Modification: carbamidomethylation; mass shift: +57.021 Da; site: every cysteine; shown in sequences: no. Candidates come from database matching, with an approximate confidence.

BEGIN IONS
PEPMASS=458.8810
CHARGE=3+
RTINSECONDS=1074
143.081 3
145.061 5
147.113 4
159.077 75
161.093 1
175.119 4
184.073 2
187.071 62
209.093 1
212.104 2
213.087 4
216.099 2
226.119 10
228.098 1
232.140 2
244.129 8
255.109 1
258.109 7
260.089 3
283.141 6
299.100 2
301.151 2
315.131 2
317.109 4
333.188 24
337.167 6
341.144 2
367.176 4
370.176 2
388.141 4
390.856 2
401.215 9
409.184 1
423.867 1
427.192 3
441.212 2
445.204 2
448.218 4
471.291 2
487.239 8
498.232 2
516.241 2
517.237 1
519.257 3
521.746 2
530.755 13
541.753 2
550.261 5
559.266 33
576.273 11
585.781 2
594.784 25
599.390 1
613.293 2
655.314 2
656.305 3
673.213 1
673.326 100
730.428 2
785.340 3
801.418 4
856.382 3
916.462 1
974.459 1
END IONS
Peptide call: DAAGSGDKPGADTGR (almost certain, 99%)
Mods: none
Chemical formula: C53H87N19O24
Share of listed intensity explained: 87%
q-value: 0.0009
Protein: Large ribosomal subunit protein mL53 (MRPL53, Q96EL3)
Protein's organism: Homo sapiens
Precursor neutral mass: 1373.621 Da
Annotation: 143.08: internal AA, 145.06: internal GS, 159.08: a2, 175.12: y1, 187.07: b2, 216.10: y4-NH3++, 226.12: internal PGA, 232.14: y2, 244.13: internal DK, 258.11: b3, 260.09: internal SGD, 301.15: internal GDK, 315.13: b4, 317.11: internal GSGD, 333.19: y3, 337.17: y7++, 341.14: internal PGAD, 401.22: y8++, 448.22: y4, 487.24: y10++, 519.26: y5, 521.75: y11-H2O++, 530.76: y11++, 550.26: y12-H2O++, 559.27: y12++, 576.27: y6, 585.78: y13-H2O++, 594.78: y13++, 655.31: y7-H2O, 656.31: y7-NH3, 673.33: y7, 801.42: y8, 856.38: b10

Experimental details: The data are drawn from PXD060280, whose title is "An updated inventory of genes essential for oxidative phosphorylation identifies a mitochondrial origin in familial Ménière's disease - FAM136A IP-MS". This sample is of Homo sapiens origin. Proteolytic enzyme: trypsin. Mass spectrometer Orbitrap Exploris 480, fragmentation HCD.